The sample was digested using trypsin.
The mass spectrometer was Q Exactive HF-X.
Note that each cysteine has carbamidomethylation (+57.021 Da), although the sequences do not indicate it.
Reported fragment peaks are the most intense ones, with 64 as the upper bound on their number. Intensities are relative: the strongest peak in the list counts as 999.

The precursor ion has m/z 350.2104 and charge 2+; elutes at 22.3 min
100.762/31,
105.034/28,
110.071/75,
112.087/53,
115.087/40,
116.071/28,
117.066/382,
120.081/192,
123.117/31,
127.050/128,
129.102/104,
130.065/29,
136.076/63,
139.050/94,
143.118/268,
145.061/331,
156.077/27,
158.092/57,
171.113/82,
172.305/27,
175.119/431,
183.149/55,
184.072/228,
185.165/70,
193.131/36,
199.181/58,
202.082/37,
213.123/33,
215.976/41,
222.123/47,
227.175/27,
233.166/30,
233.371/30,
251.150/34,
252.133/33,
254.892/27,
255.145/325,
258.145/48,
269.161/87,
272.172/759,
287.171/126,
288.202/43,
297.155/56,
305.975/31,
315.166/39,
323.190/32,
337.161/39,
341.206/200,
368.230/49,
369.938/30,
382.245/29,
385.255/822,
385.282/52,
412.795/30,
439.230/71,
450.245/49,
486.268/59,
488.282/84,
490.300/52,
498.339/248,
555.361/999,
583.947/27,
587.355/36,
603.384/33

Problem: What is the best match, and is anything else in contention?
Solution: GSGLLPR
Confidence in the match: very strong, 98%

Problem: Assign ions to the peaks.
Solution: y5 555.361, y3 385.255, y2 272.172, y1 175.119, a2 117.066, b2 145.061, y2-NH3 255.145, int GL-CO 143.118, y4 498.339, b3-H2O 184.072, precursor-H2O^2+ 341.206, b2-H2O 127.050, a4 287.171, int GL 171.113, int LL-CO 199.181, y1-NH3 158.092, b4-H2O 297.155, immonium R-NH3 112.087, y3-NH3 368.230, int SGL 258.145, b4 315.166, b3 202.082, int LL 227.175